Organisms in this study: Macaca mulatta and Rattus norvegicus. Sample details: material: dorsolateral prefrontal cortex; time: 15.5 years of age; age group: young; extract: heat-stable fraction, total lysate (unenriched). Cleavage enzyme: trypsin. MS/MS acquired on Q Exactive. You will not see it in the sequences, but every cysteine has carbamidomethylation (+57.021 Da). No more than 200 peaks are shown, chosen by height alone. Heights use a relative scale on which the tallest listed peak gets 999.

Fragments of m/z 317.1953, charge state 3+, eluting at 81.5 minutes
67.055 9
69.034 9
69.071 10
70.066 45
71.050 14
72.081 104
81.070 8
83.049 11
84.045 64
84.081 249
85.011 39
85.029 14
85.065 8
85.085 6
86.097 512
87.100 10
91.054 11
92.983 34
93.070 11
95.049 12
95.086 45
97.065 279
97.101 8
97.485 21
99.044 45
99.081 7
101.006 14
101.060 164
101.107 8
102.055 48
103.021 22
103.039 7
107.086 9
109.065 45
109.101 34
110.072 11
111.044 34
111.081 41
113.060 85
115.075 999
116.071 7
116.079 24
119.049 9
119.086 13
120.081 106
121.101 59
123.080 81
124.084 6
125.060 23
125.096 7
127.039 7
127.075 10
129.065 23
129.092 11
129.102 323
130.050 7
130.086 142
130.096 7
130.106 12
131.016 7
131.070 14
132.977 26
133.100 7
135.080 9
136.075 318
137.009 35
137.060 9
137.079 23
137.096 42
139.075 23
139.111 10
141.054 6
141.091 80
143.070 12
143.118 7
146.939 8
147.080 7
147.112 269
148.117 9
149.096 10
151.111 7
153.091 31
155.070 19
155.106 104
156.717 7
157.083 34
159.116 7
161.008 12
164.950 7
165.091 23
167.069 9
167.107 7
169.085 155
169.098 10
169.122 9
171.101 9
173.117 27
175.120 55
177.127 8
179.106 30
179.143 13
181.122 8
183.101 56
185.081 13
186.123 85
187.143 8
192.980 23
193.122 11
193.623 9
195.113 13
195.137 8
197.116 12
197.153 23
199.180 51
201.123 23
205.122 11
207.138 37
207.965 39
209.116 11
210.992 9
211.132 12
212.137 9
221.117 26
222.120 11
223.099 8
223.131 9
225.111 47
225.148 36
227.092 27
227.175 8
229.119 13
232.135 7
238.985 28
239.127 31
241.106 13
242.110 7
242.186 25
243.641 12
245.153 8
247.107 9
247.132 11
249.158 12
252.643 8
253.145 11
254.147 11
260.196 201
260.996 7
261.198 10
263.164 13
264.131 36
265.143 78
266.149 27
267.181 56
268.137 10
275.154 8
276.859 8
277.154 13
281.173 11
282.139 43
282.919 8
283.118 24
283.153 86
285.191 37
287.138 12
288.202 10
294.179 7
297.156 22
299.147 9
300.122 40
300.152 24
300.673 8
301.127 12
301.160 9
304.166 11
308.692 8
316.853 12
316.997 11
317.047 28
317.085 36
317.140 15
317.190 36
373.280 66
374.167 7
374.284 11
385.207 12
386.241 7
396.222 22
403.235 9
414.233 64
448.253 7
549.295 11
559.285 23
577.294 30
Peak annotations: 147.112 y1, 260.196 y2, 373.280 y3, 187.143 y3²⁺, 186.123 b2, 285.191 b3, 414.233 b4, 577.294 b5, 129.102 y1-H2O, 130.086 y1-NH3, 242.186 y2-H2O, 169.098 b2-NH3, 267.181 b3-H2O, 396.222 b4-H2O, 559.285 b5-H2O, 386.241 a4, 72.081 imm(V), 84.045 imm(E-H2O), 84.081 imm(K-NH3), 86.097 imm(L/I), 101.107 imm(K), 102.055 imm(E), 136.075 imm(Y), 87.100 imm(L/I)+i, 137.079 imm(Y)+i, 148.117 y1+i, 261.198 y2+i, 374.284 y3+i
Proposed peptide: GKVEYLLK
Confidence: 99%
Not ruled out: nothing close
Modifications: none; Elemental formula: C45H76N10O12; Precursor error: -0.4 ppm; Intensity explained: 36%; Bonds covered: 6 of 7; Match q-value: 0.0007; Observed mass: 948.564 Da